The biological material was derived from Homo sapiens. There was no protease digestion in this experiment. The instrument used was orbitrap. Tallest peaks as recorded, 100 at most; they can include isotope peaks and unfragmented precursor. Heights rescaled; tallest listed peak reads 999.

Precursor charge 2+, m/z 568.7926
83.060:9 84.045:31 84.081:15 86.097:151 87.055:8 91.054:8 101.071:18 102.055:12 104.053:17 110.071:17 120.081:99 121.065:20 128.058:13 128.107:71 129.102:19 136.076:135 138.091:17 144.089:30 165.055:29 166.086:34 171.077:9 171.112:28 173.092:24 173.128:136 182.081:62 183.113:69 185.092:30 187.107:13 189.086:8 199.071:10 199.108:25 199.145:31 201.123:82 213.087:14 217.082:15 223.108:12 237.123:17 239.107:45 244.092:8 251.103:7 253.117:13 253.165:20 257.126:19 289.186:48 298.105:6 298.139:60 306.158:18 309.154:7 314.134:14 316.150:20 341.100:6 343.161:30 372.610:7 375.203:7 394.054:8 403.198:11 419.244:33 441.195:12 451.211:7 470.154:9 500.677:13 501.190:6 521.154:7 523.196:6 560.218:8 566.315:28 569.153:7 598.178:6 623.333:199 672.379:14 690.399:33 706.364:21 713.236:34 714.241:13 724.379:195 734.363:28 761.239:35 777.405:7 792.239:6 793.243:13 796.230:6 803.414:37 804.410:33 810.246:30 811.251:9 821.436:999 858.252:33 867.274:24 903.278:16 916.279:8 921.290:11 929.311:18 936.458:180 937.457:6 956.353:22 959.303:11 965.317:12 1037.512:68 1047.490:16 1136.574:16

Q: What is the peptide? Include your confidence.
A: VTDPTGFLRM
Estimated confidence: 99%
Not ruled out: none close

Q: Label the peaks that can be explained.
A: 86.097 is imm(L/I); 104.053 is imm(M); 120.081 is imm(F); 171.112 is int(PT-CO); 173.128 is a2; 183.113 is b2-H2O; 185.092 is int(DP-CO); 189.086 is int(TD-CO); 199.071 is int(TD-H2O); 199.108 is int(PT); 201.123 is b2; 213.087 is int(DP); 217.082 is int(TD); 298.139 is b3-H2O; 306.158 is y2; 314.134 is int(TDP); 316.150 is b3; 403.198 is int(PTGF); 419.244 is y3; 566.315 is y4; 623.333 is y5; 672.379 is int(PTGFLR); 706.364 is y6-H2O; 724.379 is y6; 803.414 is y7-H2O; 804.410 is y7-H2O+i; 821.436 is y7; 936.458 is y8; 937.457 is y8+i; 1037.512 is y9; 1136.574 is p

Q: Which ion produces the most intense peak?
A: m/z 821.436 = y7; the last 7 residues (PTGFLRM), charge 1+.

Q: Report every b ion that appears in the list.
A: b2 and b3.

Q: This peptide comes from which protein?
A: Tetratricopeptide repeat protein 28 (TTC28, Q96AY4), residues 1340 to 1349.